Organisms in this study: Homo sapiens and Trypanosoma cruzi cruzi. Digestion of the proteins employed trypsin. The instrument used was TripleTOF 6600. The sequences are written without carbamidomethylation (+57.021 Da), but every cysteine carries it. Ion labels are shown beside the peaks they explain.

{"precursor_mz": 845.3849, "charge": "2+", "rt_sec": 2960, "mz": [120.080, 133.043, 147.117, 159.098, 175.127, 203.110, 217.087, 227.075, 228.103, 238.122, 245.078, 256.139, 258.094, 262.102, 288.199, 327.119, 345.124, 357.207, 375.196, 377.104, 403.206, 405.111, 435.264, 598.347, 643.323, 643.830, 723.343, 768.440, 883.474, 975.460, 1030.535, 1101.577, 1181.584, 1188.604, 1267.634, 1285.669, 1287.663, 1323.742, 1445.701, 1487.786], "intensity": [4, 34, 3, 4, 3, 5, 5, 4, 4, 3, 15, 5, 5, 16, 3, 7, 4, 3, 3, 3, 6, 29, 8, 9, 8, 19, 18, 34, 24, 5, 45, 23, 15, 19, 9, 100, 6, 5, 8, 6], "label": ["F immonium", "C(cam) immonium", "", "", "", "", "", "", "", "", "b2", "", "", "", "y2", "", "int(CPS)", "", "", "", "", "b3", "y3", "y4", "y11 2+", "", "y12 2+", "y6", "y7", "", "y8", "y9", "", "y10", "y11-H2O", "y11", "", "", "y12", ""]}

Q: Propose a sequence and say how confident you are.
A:
* DECPSAFDGLYFLR (99%)